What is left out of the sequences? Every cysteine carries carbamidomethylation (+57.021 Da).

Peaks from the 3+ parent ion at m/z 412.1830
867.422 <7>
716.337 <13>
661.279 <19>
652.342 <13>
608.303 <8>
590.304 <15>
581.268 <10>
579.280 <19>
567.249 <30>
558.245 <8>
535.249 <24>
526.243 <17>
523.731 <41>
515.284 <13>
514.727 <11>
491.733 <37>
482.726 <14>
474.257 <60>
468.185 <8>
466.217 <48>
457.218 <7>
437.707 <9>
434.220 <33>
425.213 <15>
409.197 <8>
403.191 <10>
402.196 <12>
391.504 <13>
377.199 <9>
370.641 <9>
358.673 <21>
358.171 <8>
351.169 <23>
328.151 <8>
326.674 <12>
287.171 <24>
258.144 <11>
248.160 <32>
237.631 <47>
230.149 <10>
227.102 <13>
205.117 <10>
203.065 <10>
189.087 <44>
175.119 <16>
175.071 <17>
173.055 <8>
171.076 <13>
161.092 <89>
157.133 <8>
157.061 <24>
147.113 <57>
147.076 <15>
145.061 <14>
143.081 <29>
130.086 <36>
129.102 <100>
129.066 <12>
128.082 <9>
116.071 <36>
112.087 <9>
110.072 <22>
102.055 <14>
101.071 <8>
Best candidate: TSDGGTHLDGM(ox)K [near certain]
Chemical formula: C48H79N15O21S | Theoretical neutral mass: 1233.5296 Da | Bonds covered: 9 of 11 | Precursor neutral mass: 1233.527 Da
Explained peaks: 110.07 (immonium H), 129.10 (y(1)-H2O+), 130.09 (y(1)-NH3+), 147.11 (y(1)+), 161.09 (a(2)+), 171.08 (b(2)-H2O+), 189.09 (b(2)+), 230.15 (y(2)-CH4SO+), 287.17 (y(3)-CH4SO+), 326.67 (y(6)-CH4SO++), 351.17 (y(3)+), 358.67 (y(6)++), 377.20 (y(7)-CH4SO++), 402.20 (y(4)-CH4SO+), 409.20 (y(7)++), 434.22 (y(9)-CH4SO++), 437.71 (y(8)++), 466.22 (y(9)++), 491.73 (y(10)-CH4SO++), 514.73 (y(10)-H2O++), 515.28 (y(5)-CH4SO+), 523.73 (y(10)++), 535.25 (y(11)-CH4SO++), 558.25 (y(11)-H2O++), 567.25 (y(11)++), 579.28 (y(5)+), 652.34 (y(6)-CH4SO+), 716.34 (y(6)+)

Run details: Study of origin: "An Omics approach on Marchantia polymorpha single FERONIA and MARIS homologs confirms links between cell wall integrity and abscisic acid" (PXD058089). Derived from Marchantia polymorpha. Proteins were proteolysed with trypsin. Instrument: Q Exactive Plus, HCD.